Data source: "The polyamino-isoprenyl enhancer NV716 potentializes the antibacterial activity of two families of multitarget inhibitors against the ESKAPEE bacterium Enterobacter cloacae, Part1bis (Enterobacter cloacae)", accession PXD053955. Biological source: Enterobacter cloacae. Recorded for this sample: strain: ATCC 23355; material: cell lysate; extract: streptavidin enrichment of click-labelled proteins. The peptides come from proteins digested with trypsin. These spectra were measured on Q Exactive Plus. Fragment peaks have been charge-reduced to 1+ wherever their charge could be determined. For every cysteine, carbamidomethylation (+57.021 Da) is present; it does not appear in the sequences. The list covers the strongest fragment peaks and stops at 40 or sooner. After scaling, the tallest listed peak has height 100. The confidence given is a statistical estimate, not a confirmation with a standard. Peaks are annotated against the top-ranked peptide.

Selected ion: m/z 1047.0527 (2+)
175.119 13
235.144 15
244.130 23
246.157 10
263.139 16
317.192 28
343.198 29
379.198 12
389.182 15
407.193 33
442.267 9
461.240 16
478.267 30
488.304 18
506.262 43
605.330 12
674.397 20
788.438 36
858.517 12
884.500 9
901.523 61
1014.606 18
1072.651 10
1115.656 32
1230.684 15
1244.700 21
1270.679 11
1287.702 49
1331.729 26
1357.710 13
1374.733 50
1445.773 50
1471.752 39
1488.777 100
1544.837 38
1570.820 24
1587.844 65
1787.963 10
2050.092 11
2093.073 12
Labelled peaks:
- y1, 175.119
- a2, 235.144
- int SGV, 244.130
- y2, 246.157
- b2, 263.139
- y3, 317.192
- int SGVV, 343.198
- a4, 379.198
- b4-H2O, 389.182
- b4, 407.193
- int TILN, 442.267
- a5, 478.267
- b5, 506.262
- b6, 605.330
- y6, 674.397
- y7, 788.438
- y8-NH3, 884.500
- y8, 901.523
- y9, 1014.606
- y10, 1115.656
- y11, 1230.684
- y12-NH3, 1270.679
- y12, 1287.702
- y13-NH3, 1357.710
- y13, 1374.733
- y14-NH3, 1471.752
- y14, 1488.777
- y15-NH3, 1570.820
- y15, 1587.844
Peptide matches:
1. VYSGVVNSGDTILNSVK(+43.01)AAR 90%
PTMs: carbamylation on K17
Calculated monoisotopic mass: 2092.0913 Da
Precursor mass error: -0.2 ppm
Bond coverage: 15 of 19